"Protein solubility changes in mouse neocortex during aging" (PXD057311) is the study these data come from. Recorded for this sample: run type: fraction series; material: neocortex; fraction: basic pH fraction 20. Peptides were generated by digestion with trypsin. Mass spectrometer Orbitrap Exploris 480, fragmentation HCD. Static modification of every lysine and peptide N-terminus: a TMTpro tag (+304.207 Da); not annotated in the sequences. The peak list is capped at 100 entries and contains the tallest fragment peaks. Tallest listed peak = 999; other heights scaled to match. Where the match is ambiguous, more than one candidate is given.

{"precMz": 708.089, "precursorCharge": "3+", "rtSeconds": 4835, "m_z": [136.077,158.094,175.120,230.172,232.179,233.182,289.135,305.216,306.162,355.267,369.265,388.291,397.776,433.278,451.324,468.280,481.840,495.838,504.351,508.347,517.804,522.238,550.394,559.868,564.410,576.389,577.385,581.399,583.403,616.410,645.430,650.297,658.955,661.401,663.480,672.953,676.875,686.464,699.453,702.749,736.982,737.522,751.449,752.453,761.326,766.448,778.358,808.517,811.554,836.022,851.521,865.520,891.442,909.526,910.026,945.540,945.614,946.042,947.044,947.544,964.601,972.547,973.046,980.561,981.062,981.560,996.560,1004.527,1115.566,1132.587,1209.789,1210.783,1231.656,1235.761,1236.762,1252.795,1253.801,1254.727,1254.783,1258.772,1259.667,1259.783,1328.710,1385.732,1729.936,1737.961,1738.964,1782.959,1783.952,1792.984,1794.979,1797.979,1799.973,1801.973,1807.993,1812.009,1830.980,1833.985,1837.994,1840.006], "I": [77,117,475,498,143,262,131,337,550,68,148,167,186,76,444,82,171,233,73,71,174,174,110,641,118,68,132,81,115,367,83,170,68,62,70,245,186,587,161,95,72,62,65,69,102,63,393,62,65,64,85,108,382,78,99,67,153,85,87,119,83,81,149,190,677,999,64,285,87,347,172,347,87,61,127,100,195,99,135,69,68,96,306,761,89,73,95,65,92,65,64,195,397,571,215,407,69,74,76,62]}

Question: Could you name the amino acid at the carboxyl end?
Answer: R = arginine.

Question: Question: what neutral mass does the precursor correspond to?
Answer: Multiplying (m/z − 1.00728) by 3 gives a neutral mass of 2121.245 Da.

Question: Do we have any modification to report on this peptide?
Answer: No, there is none to report.

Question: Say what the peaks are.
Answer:
1385.73  y12
559.87  b5^2+
306.16  y2
175.12  y1
778.36  y6
891.44  y7
616.41  b6^2+
1132.59  y9
305.22  tag ion
1328.71  y11
1004.53  y8
672.95  b7^2+
495.84  b4^2+
397.78  b2^2+
522.24  y4
650.30  y5
369.27  b1^2+
289.14  y2-17
158.09  y1-17
761.33  y6-17
1231.66  y10
1115.57  y9-17
736.98  b8^2+
836.02  b10-17^2+
737.52  b1

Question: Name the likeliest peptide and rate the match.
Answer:
1. KGPVQLIQQSEMR | 99%

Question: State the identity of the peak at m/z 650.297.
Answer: m/z 650.297, ion y5, the last 5 residues (QSEMR), charge 1+.

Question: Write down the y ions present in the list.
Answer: y1, y2, y4, y5, y6, y7, y8, y9, y10, y11 and y12.